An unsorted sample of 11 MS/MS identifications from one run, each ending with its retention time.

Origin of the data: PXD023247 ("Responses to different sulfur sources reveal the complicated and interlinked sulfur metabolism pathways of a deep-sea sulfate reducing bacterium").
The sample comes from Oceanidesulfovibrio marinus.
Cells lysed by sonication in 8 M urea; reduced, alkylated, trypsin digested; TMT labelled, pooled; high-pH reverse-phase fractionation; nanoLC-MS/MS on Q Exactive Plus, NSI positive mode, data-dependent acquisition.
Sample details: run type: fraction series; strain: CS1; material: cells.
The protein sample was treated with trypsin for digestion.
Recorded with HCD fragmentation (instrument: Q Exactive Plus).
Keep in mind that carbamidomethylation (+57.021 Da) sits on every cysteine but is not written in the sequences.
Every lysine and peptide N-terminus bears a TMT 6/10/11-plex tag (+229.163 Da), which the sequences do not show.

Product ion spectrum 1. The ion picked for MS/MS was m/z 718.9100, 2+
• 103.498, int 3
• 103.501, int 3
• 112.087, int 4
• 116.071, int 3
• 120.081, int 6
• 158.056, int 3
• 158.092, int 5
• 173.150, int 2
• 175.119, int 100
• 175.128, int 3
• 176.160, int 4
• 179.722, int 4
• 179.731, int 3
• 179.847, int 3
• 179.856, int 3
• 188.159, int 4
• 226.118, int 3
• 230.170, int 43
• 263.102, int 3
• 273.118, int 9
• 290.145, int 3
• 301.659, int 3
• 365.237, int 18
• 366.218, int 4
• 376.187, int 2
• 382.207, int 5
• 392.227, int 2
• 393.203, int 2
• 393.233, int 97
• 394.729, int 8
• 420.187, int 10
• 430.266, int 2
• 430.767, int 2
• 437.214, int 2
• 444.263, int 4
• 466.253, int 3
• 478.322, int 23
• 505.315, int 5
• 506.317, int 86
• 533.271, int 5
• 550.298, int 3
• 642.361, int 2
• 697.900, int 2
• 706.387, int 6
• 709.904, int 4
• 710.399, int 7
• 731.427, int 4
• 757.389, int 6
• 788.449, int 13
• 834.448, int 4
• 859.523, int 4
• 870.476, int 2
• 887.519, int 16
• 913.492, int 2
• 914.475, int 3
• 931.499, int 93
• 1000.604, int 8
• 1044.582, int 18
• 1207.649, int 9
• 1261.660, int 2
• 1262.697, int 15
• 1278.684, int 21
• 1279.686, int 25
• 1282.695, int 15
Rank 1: YIPQGVLFDR
Confidence in the match: 0.99
Fragment annotation:
- y1, 175.119
- b1, 393.233
- y8, 931.499
- b2, 506.317
- intact tag, 230.170
- a2, 478.322
- a1, 365.237
- y9, 1044.582
- b6, 887.519
- b9, 1262.697
- b5, 788.449
- y3-NH3, 420.187
- y2-NH3, 273.118
- b7, 1000.604
- precursor-NH3(2+), 710.399
- imm(F), 120.081
- y6, 706.387
- y1-NH3, 158.092
- y4-NH3, 533.271
- PQGV internal, 382.207
- precursor-H2O(2+), 709.904
- imm(R-NH3), 112.087
- b4, 731.427
- a6, 859.523
- y7, 834.448
- y4, 550.298
- y2, 290.145
- y8-NH3, 914.475
- y8(2+), 466.253
- PQ internal, 226.118
- FD internal, 263.102
- y8-H2O, 913.492
- y3, 437.214
- LFD internal, 376.187
- PQGVLF internal, 642.361
RT: 44.8 min

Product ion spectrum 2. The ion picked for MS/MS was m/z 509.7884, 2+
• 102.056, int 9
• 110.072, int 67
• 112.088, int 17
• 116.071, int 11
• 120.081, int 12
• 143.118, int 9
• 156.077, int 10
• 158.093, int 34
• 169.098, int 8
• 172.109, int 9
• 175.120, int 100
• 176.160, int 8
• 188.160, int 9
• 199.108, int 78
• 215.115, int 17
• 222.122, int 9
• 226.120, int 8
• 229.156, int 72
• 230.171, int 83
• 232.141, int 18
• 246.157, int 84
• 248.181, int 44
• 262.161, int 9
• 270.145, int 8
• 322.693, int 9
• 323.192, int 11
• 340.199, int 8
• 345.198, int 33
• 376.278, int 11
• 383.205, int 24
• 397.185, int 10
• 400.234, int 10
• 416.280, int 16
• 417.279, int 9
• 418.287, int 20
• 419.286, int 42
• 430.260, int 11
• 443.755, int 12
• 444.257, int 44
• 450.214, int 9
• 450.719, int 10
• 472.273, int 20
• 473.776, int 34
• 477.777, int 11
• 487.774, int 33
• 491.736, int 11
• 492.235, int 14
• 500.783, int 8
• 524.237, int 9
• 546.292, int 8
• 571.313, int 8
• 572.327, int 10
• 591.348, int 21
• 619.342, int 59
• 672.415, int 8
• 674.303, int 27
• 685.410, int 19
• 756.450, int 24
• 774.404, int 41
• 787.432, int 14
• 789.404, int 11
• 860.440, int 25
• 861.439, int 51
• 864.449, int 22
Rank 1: GGAGFPAGR
Confidence in the match: 0.95
Fragment annotation:
- y1, 175.120
- intact tag, 230.171
- b5, 619.342
- y1-NH3, 158.093
- y4-NH3, 383.205
- a5, 591.348
- b4, 472.273
- y2, 232.141
- imm(R-NH3), 112.088
- y2-NH3, 215.115
- b7, 787.432
- imm(F), 120.081
- y4, 400.234
- precursor-H2O(2+), 500.783
- PAG internal, 226.120
RT: 15.7 min

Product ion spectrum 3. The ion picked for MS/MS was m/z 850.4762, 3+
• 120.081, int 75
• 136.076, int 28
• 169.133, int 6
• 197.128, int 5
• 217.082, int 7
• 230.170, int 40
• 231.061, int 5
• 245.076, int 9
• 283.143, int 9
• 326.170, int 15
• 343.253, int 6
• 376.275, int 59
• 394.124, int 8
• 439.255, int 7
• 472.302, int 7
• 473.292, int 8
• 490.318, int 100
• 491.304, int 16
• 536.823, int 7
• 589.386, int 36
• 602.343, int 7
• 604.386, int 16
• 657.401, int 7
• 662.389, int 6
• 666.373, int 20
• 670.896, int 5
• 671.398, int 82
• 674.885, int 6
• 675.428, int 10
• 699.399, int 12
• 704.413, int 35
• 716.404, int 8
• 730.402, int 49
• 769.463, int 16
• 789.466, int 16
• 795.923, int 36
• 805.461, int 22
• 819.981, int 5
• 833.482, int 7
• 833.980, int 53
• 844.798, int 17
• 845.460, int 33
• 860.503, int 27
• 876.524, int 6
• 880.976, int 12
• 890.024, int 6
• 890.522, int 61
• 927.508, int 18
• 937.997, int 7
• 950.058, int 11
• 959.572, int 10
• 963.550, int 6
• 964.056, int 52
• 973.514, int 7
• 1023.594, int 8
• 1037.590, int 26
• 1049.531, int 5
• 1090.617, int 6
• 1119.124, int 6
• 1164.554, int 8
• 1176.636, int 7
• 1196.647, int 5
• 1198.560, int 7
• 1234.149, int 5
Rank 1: NKLEEMQQMVANAIDK
Confidence in the match: 0.99
Fragment annotation:
- y1, 376.275
- b8(2+), 730.402
- intact tag, 230.170
- b9(2+), 795.923
- b10(2+), 845.460
- y6, 860.503
- b7(2+), 666.373
- precursor-NH3(3+), 844.798
- y2, 491.304
- y3, 604.386
- y5, 789.466
- b11(2+), 880.976
- y4, 675.428
- y7, 959.572
- y2-H2O, 473.292
- b4(2+), 472.302
- b13(2+), 973.514
- b12(2+), 937.997
- b6(2+), 602.343
- b5(2+), 536.823
- y8, 1090.617
Probably mixed in: LNAGGGLDGKPVELFFYDDETDVNK (4+, m/z 850.95): y2 490.318, y3 589.386, b6 699.399, y4 704.413, y5 805.461, b8 927.508, y7 1049.531, y8 1164.554
RT: 53.2 min

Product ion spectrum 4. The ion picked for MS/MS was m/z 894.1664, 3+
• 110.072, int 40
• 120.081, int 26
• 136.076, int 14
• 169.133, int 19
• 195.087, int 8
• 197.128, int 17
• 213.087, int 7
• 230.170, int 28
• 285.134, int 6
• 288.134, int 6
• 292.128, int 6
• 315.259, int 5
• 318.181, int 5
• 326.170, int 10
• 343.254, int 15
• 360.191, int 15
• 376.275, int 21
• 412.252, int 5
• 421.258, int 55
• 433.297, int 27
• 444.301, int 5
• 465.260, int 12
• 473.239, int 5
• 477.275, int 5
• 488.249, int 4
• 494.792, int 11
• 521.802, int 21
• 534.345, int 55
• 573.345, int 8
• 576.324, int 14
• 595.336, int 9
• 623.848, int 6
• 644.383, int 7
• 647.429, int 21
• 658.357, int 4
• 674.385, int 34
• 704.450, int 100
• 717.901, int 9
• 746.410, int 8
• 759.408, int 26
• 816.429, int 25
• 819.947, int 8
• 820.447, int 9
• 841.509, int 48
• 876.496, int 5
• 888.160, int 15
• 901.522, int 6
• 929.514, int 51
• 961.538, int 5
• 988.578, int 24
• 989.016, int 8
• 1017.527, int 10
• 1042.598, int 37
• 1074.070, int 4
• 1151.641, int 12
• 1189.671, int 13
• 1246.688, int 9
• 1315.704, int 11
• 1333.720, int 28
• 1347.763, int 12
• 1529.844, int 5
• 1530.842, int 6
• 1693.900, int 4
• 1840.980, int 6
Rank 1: LTEADGIIFGSPVYFHGITGK
Confidence in the match: 0.99
Fragment annotation:
- y5, 704.450
- y6(2+), 421.258
- y3, 534.345
- b7, 929.514
- y6, 841.509
- imm(H), 110.072
- b8, 1042.598
- y10(2+), 674.385
- b11, 1333.720
- intact tag, 230.170
- y2, 433.297
- b5, 759.408
- imm(F), 120.081
- b6, 816.429
- y7, 988.578
- y1, 376.275
- y4, 647.429
- PV-CO internal, 169.133
- PV internal, 197.128
- precursor-H2O(3+), 888.160
- b1, 343.254
- PVY internal, 360.191
- y8(2+), 576.324
- imm(Y), 136.076
- b9, 1189.671
- y10, 1347.763
- y8, 1151.641
- y7(2+), 494.792
- b11-H2O, 1315.704
- b17(2+), 1017.527
- b10, 1246.688
- y13(2+) 13C, 820.447
- y11(2+), 717.901
- b3, 573.345
- b16(2+), 989.016
- HG internal, 195.087
- y13(2+), 819.947
- y12(2+), 746.410
- b4, 644.383
- FH internal, 285.134
- a7, 901.522
- b13 13C, 1530.842
- FGS internal, 292.128
- y16(2+), 961.538
- b13, 1529.844
- b2, 444.301
- a1, 315.259
- y14(2+), 876.496
- IFG internal, 318.181
- y6-H2O(2+), 412.252
- b18(2+), 1074.070
RT: 54.7 min

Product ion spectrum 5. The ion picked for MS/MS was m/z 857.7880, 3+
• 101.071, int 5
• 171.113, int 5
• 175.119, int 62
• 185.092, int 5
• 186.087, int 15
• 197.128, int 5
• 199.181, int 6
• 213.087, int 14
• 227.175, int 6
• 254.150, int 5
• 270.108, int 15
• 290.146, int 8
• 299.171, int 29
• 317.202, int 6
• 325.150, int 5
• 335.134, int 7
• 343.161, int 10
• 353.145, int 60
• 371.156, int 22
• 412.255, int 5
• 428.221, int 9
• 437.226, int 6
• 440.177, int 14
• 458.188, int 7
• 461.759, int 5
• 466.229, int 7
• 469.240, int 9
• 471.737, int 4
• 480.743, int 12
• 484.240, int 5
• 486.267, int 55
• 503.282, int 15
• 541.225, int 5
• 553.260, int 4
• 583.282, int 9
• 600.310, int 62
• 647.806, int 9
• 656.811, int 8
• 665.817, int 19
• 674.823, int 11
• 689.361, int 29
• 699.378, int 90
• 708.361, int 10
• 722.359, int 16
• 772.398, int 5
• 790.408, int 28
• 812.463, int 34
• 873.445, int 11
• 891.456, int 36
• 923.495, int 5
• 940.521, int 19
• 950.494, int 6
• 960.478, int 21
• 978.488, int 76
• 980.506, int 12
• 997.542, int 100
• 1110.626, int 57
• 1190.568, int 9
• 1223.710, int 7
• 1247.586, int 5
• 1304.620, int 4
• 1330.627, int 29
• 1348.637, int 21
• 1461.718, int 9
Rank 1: SWWTTSPDGTILGQIVNPVDR
Confidence in the match: 0.99
Fragment annotation:
- y9, 997.542
- y6, 699.378
- b6, 978.488
- y5, 600.310
- y1, 175.119
- y10, 1110.626
- y4, 486.267
- b5, 891.456
- y7, 812.463
- b10-H2O, 1330.627
- LGQ internal, 299.171
- b3, 689.361
- b4, 790.408
- PDGT internal, 371.156
- b10, 1348.637
- b6-H2O, 960.478
- y8, 940.521
- GQ internal, 186.087
- b2, 503.282
- PDG internal, 270.108
- PD internal, 213.087
- b5-H2O, 873.445
- b8, 1190.568
- y4-NH3, 469.240
- b11, 1461.718
- y5-NH3, 583.282
- y2, 290.146
- y11, 1223.710
- b1, 317.202
- a6, 950.494
- IL-CO internal, 199.181
- IL internal, 227.175
- imm(Q), 101.071
- y8-NH3, 923.495
- y8-H2O(2+), 461.759
- PDGTI internal, 484.240
- ILGQ internal, 412.255
- LG internal, 171.113
- PV internal, 197.128
- b9, 1247.586
- SP internal, 185.092
- b4-H2O, 772.398
RT: 56.9 min

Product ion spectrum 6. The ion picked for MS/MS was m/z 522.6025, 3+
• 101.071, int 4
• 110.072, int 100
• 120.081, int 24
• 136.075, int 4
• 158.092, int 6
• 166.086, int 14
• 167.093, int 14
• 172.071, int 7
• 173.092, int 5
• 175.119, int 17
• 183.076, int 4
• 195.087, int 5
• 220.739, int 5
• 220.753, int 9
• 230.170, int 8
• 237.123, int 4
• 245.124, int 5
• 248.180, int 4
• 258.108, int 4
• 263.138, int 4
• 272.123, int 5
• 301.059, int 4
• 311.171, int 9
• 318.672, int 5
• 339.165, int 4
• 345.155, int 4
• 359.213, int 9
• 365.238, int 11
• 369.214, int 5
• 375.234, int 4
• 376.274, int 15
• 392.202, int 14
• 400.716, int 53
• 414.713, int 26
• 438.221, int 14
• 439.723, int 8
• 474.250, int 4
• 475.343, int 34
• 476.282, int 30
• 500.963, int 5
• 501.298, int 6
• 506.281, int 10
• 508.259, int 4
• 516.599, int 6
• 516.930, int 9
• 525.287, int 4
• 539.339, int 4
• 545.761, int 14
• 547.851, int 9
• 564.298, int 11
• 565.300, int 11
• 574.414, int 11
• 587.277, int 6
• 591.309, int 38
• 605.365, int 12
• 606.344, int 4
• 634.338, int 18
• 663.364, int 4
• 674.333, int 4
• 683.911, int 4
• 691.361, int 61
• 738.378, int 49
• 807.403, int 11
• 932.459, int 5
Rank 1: EFQGHFDTLSR
Confidence in the match: 0.99
Fragment annotation:
- imm(H), 110.072
- b4, 691.361
- y6, 738.378
- y5, 591.309
- y4, 476.282
- b5(2+), 414.713
- imm(F), 120.081
- b3, 634.338
- y1, 175.119
- b7(2+), 545.761
- GH-CO internal, 167.093
- y7(2+), 438.221
- b2, 506.281
- precursor-NH3(3+), 516.930
- b1, 359.213
- intact tag, 230.170
- b8-H2O(2+), 587.277
- y1-NH3, 158.092
- precursor-H2O(3+), 516.599
- y2-NH3, 245.124
- y8, 932.459
- GH internal, 195.087
- y3, 375.234
- imm(Q), 101.071
- a4, 663.364
- a3, 606.344
- b4-NH3, 674.333
RT: 26.0 min

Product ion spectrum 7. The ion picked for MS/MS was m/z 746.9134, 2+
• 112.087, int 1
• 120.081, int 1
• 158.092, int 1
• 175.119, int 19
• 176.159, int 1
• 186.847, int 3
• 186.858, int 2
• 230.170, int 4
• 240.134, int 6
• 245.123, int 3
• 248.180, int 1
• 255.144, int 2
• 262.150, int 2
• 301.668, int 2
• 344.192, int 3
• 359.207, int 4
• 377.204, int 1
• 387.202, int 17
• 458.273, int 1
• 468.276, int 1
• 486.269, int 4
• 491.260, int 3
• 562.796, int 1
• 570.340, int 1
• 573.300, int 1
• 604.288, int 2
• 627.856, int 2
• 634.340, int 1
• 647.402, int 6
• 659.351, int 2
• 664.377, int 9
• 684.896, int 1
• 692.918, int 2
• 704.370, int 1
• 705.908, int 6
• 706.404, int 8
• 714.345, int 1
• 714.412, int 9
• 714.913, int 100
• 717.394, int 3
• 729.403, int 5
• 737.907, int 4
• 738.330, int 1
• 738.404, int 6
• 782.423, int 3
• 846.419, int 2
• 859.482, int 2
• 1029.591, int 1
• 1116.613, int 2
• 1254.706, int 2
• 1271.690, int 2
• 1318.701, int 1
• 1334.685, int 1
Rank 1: M(ox)SGLPDKDR
Confidence in the match: 0.99
Fragment annotation:
- precursor-CH4SO(2+), 714.913
- y1, 175.119
- precursor-NH3(2+), 738.404
- y3, 647.402
- intact tag, 230.170
- precursor-H2O(2+), 737.907
- b6-CH4SO, 782.423
- y5, 859.482
- b6, 846.419
- b8-CH4SO, 1254.706
- y8, 1116.613
- y1-NH3, 158.092
- b4, 634.340
- b8, 1318.701
- y7, 1029.591
- imm(R-NH3), 112.087
- b1, 377.204
- b4-CH4SO, 570.340
RT: 14.9 min

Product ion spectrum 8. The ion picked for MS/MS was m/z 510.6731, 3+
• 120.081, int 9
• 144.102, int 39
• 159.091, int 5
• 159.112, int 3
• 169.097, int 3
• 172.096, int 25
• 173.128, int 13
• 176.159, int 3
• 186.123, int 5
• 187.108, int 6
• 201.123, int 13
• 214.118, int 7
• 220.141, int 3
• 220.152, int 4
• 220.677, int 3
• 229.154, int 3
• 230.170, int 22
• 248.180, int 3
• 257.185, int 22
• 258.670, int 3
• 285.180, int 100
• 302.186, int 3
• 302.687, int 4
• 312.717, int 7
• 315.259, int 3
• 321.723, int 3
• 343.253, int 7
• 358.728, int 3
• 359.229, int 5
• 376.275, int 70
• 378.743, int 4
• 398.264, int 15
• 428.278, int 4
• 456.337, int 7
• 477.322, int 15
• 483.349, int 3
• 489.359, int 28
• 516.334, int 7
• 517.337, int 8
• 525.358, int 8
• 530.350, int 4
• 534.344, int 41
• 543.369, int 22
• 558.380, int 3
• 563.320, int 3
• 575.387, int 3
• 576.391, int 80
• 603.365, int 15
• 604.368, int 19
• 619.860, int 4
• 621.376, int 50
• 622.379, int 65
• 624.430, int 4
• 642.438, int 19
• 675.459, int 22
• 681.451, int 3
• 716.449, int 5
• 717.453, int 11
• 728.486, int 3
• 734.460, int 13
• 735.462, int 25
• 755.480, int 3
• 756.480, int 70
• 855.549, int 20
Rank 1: ILSVNVVSLK
Confidence in the match: 0.99
Fragment annotation:
- y3, 576.391
- b5, 756.480
- y1, 376.275
- y2, 489.359
- intact tag, 230.170
- y4, 675.459
- b3, 543.369
- b6, 855.549
- b4, 642.438
- b3-H2O, 525.358
- b2, 456.337
- b1, 343.253
- b4-H2O, 624.430
- a5, 728.486
- y3-H2O, 558.380
- a1, 315.259
RT: 51.4 min

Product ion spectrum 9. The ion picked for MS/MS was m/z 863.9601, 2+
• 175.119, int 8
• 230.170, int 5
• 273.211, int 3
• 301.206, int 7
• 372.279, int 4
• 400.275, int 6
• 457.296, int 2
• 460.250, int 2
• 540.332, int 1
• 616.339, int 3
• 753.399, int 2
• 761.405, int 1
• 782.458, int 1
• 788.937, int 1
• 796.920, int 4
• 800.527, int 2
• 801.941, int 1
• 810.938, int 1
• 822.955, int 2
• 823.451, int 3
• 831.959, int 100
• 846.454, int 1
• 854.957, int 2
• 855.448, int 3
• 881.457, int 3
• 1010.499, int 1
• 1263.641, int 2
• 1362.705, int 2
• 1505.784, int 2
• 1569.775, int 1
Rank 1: AVGM(ox)LEQHGVGVER
Confidence in the match: 0.99
Fragment annotation:
- precursor-CH4SO(2+), 831.959
- y1, 175.119
- b1, 301.206
- b2, 400.275
- intact tag, 230.170
- a2, 372.279
- precursor-NH3(2+), 855.448
- y6, 616.339
- y8, 881.457
- a1, 273.211
- precursor-H2O(2+), 854.957
- y12-CH4SO, 1263.641
- y4, 460.250
- y7, 753.399
- y13-CH4SO, 1362.705
- b3, 457.296
- b6-CH4SO, 782.458
- b6, 846.454
- y9, 1010.499
- b4-CH4SO, 540.332
RT: 21.2 min

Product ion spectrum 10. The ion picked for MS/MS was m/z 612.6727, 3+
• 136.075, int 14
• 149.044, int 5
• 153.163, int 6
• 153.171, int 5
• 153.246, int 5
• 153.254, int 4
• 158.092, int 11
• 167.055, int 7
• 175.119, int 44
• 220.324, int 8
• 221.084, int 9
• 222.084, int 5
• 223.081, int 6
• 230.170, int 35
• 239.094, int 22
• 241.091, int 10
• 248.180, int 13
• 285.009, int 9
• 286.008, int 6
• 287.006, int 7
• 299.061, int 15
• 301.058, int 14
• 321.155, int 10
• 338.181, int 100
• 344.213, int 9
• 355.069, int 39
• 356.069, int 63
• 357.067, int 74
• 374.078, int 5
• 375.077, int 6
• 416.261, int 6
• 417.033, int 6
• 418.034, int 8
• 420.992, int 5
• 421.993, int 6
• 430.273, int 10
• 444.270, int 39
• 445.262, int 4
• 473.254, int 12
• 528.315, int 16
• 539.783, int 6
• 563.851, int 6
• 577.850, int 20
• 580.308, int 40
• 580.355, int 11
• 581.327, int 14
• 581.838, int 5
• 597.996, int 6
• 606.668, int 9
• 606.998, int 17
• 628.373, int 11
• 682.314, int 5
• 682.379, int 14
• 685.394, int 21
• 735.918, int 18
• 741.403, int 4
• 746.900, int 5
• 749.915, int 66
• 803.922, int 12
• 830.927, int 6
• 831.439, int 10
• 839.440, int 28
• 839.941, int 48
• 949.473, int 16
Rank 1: NEGKPAVTNEYR
Confidence in the match: 0.99
Fragment annotation:
- y2, 338.181
- b10(2+), 749.915
- y1, 175.119
- b4(2+), 444.270
- intact tag, 230.170
- b9(2+), 685.394
- b7(2+), 577.850
- precursor-NH3(3+), 606.998
- y8, 949.473
- b6(2+), 528.315
- y10(2+), 682.379
- imm(Y), 136.075
- b2, 473.254
- b8(2+), 628.373
- y1-NH3, 158.092
- y2-NH3, 321.155
- precursor-H2O(3+), 606.668
- b1, 344.213
- y5, 682.314
- y11(2+), 746.900
- a2, 445.262
- b10-NH3(2+), 741.403
RT: 16.2 min

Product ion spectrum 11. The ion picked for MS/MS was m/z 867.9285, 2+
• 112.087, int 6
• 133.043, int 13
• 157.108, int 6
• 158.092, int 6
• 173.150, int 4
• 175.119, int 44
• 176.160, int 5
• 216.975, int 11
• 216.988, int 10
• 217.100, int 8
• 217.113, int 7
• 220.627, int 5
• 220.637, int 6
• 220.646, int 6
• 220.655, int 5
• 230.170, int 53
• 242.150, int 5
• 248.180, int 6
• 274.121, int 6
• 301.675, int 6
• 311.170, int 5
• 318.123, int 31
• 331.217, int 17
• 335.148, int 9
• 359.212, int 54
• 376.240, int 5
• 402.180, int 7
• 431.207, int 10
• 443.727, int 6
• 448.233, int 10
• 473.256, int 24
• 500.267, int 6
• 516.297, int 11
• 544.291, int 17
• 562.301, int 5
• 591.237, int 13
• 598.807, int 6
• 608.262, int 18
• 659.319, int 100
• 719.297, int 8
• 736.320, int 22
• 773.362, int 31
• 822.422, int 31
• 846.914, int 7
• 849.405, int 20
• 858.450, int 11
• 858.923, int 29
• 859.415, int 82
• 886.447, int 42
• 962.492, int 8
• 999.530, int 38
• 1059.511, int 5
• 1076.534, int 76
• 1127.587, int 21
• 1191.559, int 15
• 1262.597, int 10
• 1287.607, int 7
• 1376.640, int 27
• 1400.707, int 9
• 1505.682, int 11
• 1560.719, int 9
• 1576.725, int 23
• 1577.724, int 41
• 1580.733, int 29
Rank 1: ENADNIIQCLCR
Confidence in the match: 0.99
Fragment annotation:
- b4, 659.319
- precursor-NH3(2+), 859.415
- y8, 1076.534
- b1, 359.212
- intact tag, 230.170
- y1, 175.119
- b6, 886.447
- b7, 999.530
- b5, 773.362
- y2-NH3, 318.123
- precursor-H2O(2+), 858.923
- y11, 1376.640
- b2, 473.256
- y5, 736.320
- b8, 1127.587
- y6, 849.405
- y4, 608.262
- a1, 331.217
- b3, 544.291
- y9, 1191.559
- y4-NH3, 591.237
- imm(C(cam)), 133.043
- a6, 858.450
- a3, 516.297
- y3, 448.233
- y10, 1262.597
- y3-NH3, 431.207
- y2, 335.148
- b11, 1560.719
- b10, 1400.707
- y5-NH3, 719.297
- y7, 962.492
- IQC internal, 402.180
- b9, 1287.607
- y1-NH3, 158.092
- imm(R-NH3), 112.087
- CL internal, 274.121
- y1-H2O, 157.108
- IQ internal, 242.150
- y8-NH3, 1059.511
RT: 36.4 min